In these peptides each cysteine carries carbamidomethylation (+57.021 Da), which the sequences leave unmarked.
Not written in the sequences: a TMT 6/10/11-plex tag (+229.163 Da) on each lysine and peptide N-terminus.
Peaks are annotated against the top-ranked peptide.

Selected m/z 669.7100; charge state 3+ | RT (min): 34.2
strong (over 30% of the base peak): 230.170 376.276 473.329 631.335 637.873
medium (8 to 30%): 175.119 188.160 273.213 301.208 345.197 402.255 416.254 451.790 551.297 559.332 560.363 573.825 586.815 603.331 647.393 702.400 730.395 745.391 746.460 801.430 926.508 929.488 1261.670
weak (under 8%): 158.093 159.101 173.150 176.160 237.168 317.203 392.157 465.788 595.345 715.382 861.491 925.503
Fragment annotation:
376.276: y1
473.329: y2
237.168: y2^2
560.363: y3
647.393: y4
746.460: y5
861.491: y6
345.197: b1
416.254: b3^2
465.788: b4^2
573.825: b6^2
1261.670: b7
631.335: b7^2
715.382: b9-H2O^2
317.203: a1
230.170: tag ion
First choice: DKEVTDDVSSPK, probability 90%
PTMs: only the fixed ones
Chemical formula: C78[13C]12H150N17[15N]3O30
Mass error: -2.9 ppm
Explained intensity: 63%
Bonds covered: 9 of 11
Taxon: Mus musculus
Measured neutral mass: 2006.108 Da
Residues whose order the peaks leave open: K2-E3, T5-D6

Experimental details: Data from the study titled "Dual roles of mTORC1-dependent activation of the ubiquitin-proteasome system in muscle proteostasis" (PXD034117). Organism: Mus musculus. Experimental condition: material: skeletal muscle. Digestion was done with trypsin. Recorded on Q Exactive HF.